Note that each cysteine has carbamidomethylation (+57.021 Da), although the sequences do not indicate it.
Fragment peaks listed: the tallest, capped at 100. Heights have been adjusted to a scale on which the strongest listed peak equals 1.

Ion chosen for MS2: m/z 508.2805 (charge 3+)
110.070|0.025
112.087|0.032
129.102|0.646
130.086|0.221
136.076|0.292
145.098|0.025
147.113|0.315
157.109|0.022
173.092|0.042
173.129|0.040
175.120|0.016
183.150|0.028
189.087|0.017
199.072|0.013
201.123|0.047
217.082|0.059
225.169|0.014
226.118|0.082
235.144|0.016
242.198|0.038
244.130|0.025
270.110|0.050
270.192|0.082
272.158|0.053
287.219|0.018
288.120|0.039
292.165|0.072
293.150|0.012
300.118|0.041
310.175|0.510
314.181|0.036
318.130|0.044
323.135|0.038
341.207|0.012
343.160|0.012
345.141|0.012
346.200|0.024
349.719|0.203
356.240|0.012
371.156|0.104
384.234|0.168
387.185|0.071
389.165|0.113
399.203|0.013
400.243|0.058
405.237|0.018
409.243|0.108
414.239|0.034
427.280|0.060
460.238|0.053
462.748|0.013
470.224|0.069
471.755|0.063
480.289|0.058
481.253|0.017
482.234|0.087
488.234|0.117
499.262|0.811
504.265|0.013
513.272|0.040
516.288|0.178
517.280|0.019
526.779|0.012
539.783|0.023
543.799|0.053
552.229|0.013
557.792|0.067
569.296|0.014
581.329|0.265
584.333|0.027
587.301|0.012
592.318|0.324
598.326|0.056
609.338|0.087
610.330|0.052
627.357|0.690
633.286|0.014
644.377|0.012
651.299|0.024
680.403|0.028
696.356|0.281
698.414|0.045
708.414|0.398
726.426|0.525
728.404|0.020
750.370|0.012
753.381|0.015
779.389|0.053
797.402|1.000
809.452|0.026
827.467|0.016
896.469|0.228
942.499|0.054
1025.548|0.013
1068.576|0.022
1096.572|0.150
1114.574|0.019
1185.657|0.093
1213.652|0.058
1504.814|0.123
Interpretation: RINDKVTDTAVYK, 99%
PTMs: none | Mass error: +3.0 ppm | Matched intensity: 81% | Bonds covered: 10 of 12 | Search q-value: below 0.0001 | Protein's organism: Sordaria macrospora
Ions assigned: 147.11 y1 +K, 310.18 y2 +Y, 409.24 y3 +V, 581.33 y5 +TA, 696.36 y6 +D, 797.40 y7 +T, 399.20 y7²⁺, 896.47 y8 +V, 270.19 b2 +RI, 384.23 b3 +N, 499.26 b4 +D, 627.36 b5 +K, 314.18 b5²⁺, 726.43 b6 +V, 827.47 b7 +T, 414.24 b7²⁺, 942.50 b8 +D, 471.76 b8²⁺, 1114.57 b10 +TA, 557.79 b10²⁺, 1213.65 b11 +V, 129.10 y1-H2O, 130.09 y1-NH3, 292.17 y2-H2O, 293.15 y2-NH3, 779.39 y7-H2O, 481.25 b4-H2O, 482.23 b4-NH3, 609.34 b5-H2O, 610.33 b5-NH3, 708.41 b6-H2O, 809.45 b7-H2O, 405.24 b7-H2O²⁺, 462.75 b8-H2O²⁺, 1025.55 b9-H2O, 513.27 b9-H2O²⁺, 1096.57 b10-H2O, 598.33 b11-H2O²⁺, 242.20 a2, 356.24 a3, 1185.66 a11, 145.10 TA-CO internal, 173.09 TA internal, 173.13 VT-CO internal, 189.09 TD-CO internal, 199.07 TD-H2O internal, 201.12 VT internal, 217.08 TD internal, 244.13 DK internal, 270.11 DTA-H2O internal, 272.16 TAV internal, 288.12 DTA internal, 300.12 TDT-H2O internal, 318.13 TDT internal, 343.16 IND internal, 387.19 DTAV internal, 389.17 TDTA internal, 112.09 imm(R-NH3), 136.08 imm(Y)

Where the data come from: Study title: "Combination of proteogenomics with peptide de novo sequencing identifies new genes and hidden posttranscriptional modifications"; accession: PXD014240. Source species: Sordaria macrospora. Cleavage enzyme: trypsin.